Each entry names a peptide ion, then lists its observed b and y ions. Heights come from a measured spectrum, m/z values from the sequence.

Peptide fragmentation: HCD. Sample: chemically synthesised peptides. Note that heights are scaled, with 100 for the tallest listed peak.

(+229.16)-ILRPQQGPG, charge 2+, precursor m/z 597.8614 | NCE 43
[173.092, 100] "y2"
[230.114, 36] "y3"
[343.254, 55] "b1"
[355.250, 5] "b4++"
[358.172, 10] "y4"
[419.279, 7] "b5++"
[456.338, 37] "b2"
[483.308, 7] "b6++"
[486.231, 1] "y5"
[511.819, 10] "b7++"
[560.345, 2] "b8++"
[583.283, 30] "y6"
[612.439, 6] "b3"
[709.492, 8] "b4"
[739.385, 8] "y7"
[837.551, 8] "b5"
[852.469, 22] "y8"

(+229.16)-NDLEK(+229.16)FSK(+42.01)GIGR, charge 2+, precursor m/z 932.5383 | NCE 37
[175.119, 37] "y1"
[232.140, 13] "y2"
[344.213, 29] "b1"
[345.224, 8] "y3"
[402.246, 22] "y4"
[459.240, 100] "b2"
[582.359, 14] "y8++"
[603.350, 7] "b6++"
[646.880, 13] "y9++"
[659.383, 23] "y6"
[701.367, 33] "b4"
[703.422, 41] "y10++"
[731.919, 14] "b8++"
[760.430, 27] "b9++"
[760.935, 18] "y11++"
[806.452, 17] "y7"
[816.972, 7] "b10++"
[845.482, 10] "b11++"
[1058.625, 11] "b5"
[1163.710, 21] "y8"
[1205.693, 5] "b6"
[1292.725, 13] "b7"
[1405.836, 26] "y10"
[1520.863, 10] "y11"
[1689.958, 15] "b11"

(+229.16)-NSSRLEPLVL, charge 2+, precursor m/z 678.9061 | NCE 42
[132.102, 13] "y1"
[231.170, 35] "y2"
[344.213, 25] "b1"
[394.235, 9] "b5++"
[431.245, 18] "b2"
[441.307, 11] "y4"
[458.756, 100] "b6++"
[507.283, 83] "b7++"
[518.277, 21] "b3"
[563.825, 79] "b8++"
[613.359, 32] "b9++"
[674.378, 5] "b4"
[787.462, 3] "b5"
[916.505, 18] "b6"
[926.567, 5] "y8"
[1013.599, 16] "y9"
[1126.642, 14] "b8"

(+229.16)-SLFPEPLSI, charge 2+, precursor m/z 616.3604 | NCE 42
[132.102, 12] "y1"
[219.134, 19] "y2"
[317.202, 24] "b1"
[429.271, 4] "y4"
[430.286, 54] "b2"
[577.355, 100] "b3"
[674.407, 4] "b4"
[803.450, 58] "b5"
[900.503, 2] "b6"

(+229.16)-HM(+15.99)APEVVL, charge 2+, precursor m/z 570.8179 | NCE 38
[132.102, 4] "y1"
[231.170, 13] "y2"
[341.681, 12] "b4++"
[367.229, 14] "b1"
[406.202, 100] "b5++"
[455.736, 15] "b6++"
[514.265, 17] "b2"
[585.302, 60] "b3"
[811.397, 34] "b5"
[910.465, 16] "b6"
[1009.534, 1] "b7"

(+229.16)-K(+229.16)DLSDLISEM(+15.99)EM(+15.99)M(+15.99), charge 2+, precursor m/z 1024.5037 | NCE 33
[166.053, 36] "y1"
[313.089, 75] "y2"
[442.131, 10] "y3"
[565.845, 57] "b6++"
[587.428, 31] "b1"
[589.167, 15] "y4"
[622.387, 60] "b7++"
[665.903, 30] "b8++"
[702.455, 49] "b2"
[730.424, 73] "b9++"
[803.942, 34] "b10++"
[805.241, 9] "y6"
[815.539, 18] "b3"
[868.463, 55] "b11++"
[902.571, 13] "b4"
[941.981, 14] "b12++"
[1017.598, 100] "b5"
[1130.682, 64] "b6"
[1243.766, 74] "b7"
[1330.798, 15] "b8"
[1459.841, 22] "b9"

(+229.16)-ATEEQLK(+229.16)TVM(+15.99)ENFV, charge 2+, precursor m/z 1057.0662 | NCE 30
[301.207, 54] "b1"
[402.255, 26] "b2"
[531.298, 35] "b3"
[629.874, 56] "b7++"
[655.276, 6] "y5"
[660.340, 35] "b4"
[680.398, 54] "b8++"
[729.932, 100] "b9++"
[788.399, 30] "b5"
[803.450, 26] "b10++"
[867.971, 41] "b11++"
[901.483, 33] "b6"
[924.992, 67] "b12++"
[998.527, 43] "b13++"
[1212.650, 14] "y8"
[1258.741, 23] "b7"
[1359.788, 6] "b8"
[1458.857, 9] "b9"

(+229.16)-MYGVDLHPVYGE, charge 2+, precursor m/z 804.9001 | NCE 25
[148.060, 2] "y1"
[361.211, 5] "b1"
[368.145, 20] "y3"
[467.214, 2] "y4"
[523.271, 60] "b7++"
[524.274, 4] "b2"
[564.266, 100] "y5"
[571.797, 23] "b8++"
[621.331, 94] "b9++"
[680.364, 5] "b4"
[701.325, 7] "y6"
[702.863, 68] "b10++"
[731.374, 20] "b11++"
[795.391, 62] "b5"
[814.409, 15] "y7"
[908.475, 46] "b6"
[1045.534, 96] "b7"
[1248.589, 3] "y11"

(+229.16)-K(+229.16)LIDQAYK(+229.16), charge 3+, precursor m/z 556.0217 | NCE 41
[294.218, 27] "b1++"
[350.760, 38] "b2++"
[376.276, 33] "y1"
[407.302, 12] "b3++"
[464.815, 100] "b4++"
[528.845, 34] "b5++"
[539.339, 40] "y2"
[564.363, 15] "b6++"
[587.428, 17] "b1"
[610.376, 26] "y3"
[645.895, 4] "b7++"
[700.512, 8] "b2"
[738.435, 40] "y4"
[813.596, 7] "b3"
[853.462, 28] "y5"
[928.623, 26] "b4"
[966.546, 12] "y6"
[1056.682, 9] "b5"
[1079.630, 10] "y7"
[1127.719, 8] "b6"

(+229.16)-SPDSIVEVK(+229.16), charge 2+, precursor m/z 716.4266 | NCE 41
[317.202, 99] "b1"
[376.276, 88] "y1"
[475.344, 66] "y2"
[529.282, 100] "b3"
[604.387, 53] "y3"
[616.314, 67] "b4"
[703.455, 49] "y4"
[729.398, 52] "b5"
[816.539, 10] "y5"
[828.466, 32] "b6"
[903.571, 24] "y6"
[957.509, 41] "b7"
[1018.598, 6] "y7"
[1056.578, 8] "b8"
[1115.651, 21] "y8"